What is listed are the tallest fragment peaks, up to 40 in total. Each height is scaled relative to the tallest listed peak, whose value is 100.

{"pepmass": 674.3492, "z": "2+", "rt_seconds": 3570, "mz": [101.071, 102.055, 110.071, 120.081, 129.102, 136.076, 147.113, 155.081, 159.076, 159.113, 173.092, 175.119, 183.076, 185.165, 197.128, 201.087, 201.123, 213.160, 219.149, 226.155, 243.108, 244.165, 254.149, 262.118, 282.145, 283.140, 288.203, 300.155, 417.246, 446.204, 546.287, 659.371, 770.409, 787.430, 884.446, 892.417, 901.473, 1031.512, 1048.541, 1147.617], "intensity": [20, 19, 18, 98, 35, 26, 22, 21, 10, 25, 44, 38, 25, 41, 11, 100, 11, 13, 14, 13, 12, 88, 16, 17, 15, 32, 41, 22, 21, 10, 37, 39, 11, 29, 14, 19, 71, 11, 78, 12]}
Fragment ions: y1+ +R 175.119, y2+ +I 288.203, y3+ +E 417.246, y4+ +E 546.287, y5+ +L 659.371, y6+ +Q 787.430, y7+ +N 901.473, y8+ +F 1048.541, y9+ +V 1147.617, b2+ +EA 201.087, b3+ +V 300.155, y6-NH3+ 770.409, y7-NH3+ 884.446, y8-NH3+ 1031.512, b2-H2O+ 183.076, b3-H2O+ 282.145, a1+ 102.055, a2+ 173.092, int(NQ) 243.108, int(FN) 262.118, Imm-Q 101.071, Imm-F 120.081
Ranked matches:
- EAVFNQLEEIR, 99%
PTMs: none | Chemical formula: C59H94N16O20 | Calculated monoisotopic mass: 1346.6830 Da | Intensity explained: 65% | Cleavages seen: 9 of 10 | Neutral mass: 1346.684 Da | Peptide ends: one end was not made by the enzyme | Residues the ladder does not order: E1-A2

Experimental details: Sample: Drosophila melanogaster. enzyme=trypsin. Mass spectrometer Q Exactive, fragmentation HCD.